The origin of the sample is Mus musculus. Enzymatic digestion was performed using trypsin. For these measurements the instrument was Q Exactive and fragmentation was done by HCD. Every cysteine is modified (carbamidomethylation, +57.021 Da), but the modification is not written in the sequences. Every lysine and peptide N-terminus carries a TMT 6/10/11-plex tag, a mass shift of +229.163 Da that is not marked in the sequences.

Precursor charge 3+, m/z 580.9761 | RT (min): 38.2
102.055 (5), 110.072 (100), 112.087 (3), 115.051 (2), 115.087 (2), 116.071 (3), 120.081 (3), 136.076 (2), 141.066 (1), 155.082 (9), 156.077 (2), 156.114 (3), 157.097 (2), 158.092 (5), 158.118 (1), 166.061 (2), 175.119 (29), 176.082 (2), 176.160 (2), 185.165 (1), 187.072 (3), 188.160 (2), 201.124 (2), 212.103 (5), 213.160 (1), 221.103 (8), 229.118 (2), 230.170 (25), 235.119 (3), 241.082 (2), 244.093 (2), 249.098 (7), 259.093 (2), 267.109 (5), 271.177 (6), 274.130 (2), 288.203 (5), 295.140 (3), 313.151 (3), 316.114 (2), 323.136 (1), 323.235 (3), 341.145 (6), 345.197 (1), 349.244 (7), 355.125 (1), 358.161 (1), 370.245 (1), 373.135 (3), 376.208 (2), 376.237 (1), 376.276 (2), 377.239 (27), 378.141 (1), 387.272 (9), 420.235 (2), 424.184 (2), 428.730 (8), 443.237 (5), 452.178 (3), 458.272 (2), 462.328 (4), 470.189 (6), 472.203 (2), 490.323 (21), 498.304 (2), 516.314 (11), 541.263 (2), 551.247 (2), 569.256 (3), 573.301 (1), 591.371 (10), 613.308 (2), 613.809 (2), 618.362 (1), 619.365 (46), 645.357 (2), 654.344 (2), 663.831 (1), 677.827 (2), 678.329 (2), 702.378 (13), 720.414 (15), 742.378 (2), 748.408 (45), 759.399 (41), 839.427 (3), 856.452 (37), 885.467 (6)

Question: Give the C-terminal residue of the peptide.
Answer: Residue: arginine (R).

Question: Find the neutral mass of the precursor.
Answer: 1739.906 Da, which is the difference m/z − 1.00728 multiplied by 3.

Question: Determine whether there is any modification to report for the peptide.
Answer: The answer is no.

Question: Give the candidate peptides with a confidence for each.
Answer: FLEEHPGGEEVLR
Est. probability: 0.99

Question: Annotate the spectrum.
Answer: 175.119 = y1, 288.203 = y2, 387.272 = y3, 516.314 = y4, 645.357 = y5, 702.378 = y6, 759.399 = y7, 856.452 = y8, 428.730 = y8^2, 377.239 = b1, 490.323 = b2, 619.365 = b3, 748.408 = b4, 885.467 = b5, 443.237 = b5^2, 613.308 = b9^2, 677.827 = b10^2, 158.092 = y1-NH3, 271.177 = y2-NH3, 370.245 = y3-NH3, 498.304 = y4-H2O, 742.378 = y7-NH3, 839.427 = y8-NH3, 349.244 = a1, 462.328 = a2, 591.371 = a3, 720.414 = a4, 115.051 = int GG, 155.082 = int PG, 185.165 = int VL-CO, 187.072 = int GE, 201.124 = int EV-CO, 212.103 = int PGG, 213.160 = int VL, 229.118 = int EV, 235.119 = int HP, 241.082 = int EE-H2O, 244.093 = int GGE, 249.098 = int EH-H2O, 259.093 = int EE, 267.109 = int EH, 316.114 = int GEE, 341.145 = int PGGE, 358.161 = int EEV, 373.135 = int GGEE, 470.189 = int PGGEE, 569.256 = int PGGEEV, 102.055 = immonium E, 110.072 = immonium H, 112.087 = immonium R-NH3, 120.081 = immonium F, 230.170 = whole tag, 613.809 = b9^2 13C, 678.329 = b10^2 13C